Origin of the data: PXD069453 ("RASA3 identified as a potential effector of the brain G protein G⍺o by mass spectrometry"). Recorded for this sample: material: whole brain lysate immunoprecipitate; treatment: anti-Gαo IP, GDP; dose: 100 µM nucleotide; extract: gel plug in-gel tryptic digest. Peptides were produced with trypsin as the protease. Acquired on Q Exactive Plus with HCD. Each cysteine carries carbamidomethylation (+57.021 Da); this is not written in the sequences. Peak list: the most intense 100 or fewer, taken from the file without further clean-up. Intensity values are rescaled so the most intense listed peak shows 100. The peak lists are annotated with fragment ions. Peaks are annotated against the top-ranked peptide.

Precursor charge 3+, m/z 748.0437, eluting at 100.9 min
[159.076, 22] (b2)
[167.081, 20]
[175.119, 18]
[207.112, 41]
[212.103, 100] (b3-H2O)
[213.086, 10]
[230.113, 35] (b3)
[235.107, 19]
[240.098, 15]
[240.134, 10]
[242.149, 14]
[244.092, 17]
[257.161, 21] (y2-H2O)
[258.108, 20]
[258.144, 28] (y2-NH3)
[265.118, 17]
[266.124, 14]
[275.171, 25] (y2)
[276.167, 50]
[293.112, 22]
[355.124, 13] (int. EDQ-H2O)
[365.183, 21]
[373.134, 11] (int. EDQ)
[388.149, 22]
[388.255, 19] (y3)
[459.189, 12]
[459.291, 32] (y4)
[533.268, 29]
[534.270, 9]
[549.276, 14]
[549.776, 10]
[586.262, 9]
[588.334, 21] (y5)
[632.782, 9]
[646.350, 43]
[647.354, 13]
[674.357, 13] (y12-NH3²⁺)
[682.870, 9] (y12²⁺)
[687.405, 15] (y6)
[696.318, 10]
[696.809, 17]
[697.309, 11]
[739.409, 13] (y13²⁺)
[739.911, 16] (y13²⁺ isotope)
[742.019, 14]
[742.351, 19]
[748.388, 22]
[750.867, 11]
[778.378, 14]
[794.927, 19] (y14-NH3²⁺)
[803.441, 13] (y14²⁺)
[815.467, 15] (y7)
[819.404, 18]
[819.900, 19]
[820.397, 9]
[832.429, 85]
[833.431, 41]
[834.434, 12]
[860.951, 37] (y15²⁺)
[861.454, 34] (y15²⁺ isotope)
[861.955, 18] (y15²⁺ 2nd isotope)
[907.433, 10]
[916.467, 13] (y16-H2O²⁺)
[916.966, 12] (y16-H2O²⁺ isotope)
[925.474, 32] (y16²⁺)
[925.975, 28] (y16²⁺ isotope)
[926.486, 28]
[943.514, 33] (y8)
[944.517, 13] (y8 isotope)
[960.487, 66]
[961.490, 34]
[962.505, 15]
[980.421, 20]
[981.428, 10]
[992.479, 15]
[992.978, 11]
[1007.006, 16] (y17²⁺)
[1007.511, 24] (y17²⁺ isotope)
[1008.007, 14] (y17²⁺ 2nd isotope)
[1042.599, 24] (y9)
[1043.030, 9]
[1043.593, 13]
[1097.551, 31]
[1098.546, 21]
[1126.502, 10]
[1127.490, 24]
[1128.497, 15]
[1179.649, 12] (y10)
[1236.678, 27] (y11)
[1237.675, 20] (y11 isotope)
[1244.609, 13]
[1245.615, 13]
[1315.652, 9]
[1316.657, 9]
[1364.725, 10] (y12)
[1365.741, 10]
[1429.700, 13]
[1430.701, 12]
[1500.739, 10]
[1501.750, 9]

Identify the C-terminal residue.
Lysine, written K.

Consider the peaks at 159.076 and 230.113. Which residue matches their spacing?
Gap 71.037: alanine (A), residue mass 71.037.

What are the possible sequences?
ASAYEDQLQGHVQQVEALQK
Estimated confidence: 0.99

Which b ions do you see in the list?
b2 and b3.

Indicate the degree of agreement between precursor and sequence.
Taking 748.0415 as the calculated m/z, the error equals +3.0 ppm.